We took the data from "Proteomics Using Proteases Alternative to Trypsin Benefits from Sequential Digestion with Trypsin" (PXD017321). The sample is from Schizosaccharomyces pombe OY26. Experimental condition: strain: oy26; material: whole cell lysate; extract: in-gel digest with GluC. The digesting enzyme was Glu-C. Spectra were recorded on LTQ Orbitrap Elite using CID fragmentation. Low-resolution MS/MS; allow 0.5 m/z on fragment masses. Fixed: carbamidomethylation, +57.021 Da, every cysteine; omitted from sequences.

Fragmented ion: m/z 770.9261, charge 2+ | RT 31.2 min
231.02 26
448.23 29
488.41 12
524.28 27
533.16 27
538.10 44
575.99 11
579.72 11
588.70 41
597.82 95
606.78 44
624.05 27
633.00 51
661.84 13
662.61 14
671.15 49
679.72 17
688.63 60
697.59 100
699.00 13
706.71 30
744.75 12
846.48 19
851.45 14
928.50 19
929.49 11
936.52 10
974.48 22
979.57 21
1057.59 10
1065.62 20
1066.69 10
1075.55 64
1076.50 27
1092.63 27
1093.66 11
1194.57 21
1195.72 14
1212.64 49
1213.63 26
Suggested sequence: SLKHTQRKLTAEE
Confidence: 99%
Molecular formula: C65H113N21O22
Error: +0.5 ppm
Share of listed intensity explained: 66%
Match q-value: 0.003
Fragment annotation:
* 846.48 = y7
* 974.48 = y8
* 1075.55 = y9
* 1212.64 = y10
* 606.78 = y10++
* 671.15 = y11++
* 851.45 = b7
* 979.57 = b8
* 1092.63 = b9
* 633.00 = b11++
* 697.59 = b12++
* 1057.59 = y9-H2O
* 1194.57 = y10-H2O
* 661.84 = y11-H2O++
* 448.23 = b4-H2O
* 538.10 = y9++ or b9-H2O++
* 597.82 = b10++ or y10-H2O++
* 1076.50 = y9 isotope
* 1093.66 = b9 isotope
* 1195.72 = y10-H2O isotope
* 1213.63 = y10 isotope